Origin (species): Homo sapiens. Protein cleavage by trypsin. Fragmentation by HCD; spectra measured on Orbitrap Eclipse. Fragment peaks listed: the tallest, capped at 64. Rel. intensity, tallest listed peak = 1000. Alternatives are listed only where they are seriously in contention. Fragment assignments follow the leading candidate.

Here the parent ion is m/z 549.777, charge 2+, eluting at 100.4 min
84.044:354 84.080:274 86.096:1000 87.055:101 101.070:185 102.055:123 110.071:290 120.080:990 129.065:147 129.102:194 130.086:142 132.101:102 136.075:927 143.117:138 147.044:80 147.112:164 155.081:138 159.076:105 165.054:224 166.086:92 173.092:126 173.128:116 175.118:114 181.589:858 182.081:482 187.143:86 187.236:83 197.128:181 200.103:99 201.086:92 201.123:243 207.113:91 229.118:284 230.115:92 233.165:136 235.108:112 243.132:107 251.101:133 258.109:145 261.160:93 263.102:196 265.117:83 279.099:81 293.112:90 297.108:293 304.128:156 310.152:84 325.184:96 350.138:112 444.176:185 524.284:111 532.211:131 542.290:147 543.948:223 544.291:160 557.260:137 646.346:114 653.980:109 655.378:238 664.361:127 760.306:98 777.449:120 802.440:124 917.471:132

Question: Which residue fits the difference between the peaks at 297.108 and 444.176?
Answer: The spacing of 147.068 matches phenylalanine (F), whose residue mass is 147.068.

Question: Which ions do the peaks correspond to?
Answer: 84.04 [imm(Q-NH3)]; 86.10 [imm(L/I)]; 101.07 [imm(Q)]; 120.08 [imm(F)]; 136.08 [imm(Y)]; 182.08 [y1]; 187.14 [a2]; 197.13 [b2-H2O]; 200.10 [QA internal]; 230.12 [TQ internal]; 233.17 [IF-CO internal]; 235.11 [FD-CO internal]; 261.16 [IF internal]; 263.10 [FD internal]; 279.10 [y2-H2O]; 297.11 [y2]; 325.18 [b3-H2O]; 444.18 [y3]; 524.28 [b5-H2O]; 542.29 [b5]; 557.26 [y4]; 655.38 [b6]; 802.44 [b7]; 917.47 [b8]

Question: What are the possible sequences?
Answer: LTQAQIFDY
Posterior probability: 98%
Other possibilities: none found

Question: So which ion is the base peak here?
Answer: m/z 86.096 = imm(L/I); the immonium ion of leucine or isoleucine.

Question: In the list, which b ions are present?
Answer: b5, b6, b7 and b8.

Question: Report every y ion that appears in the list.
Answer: y1, y2, y3 and y4.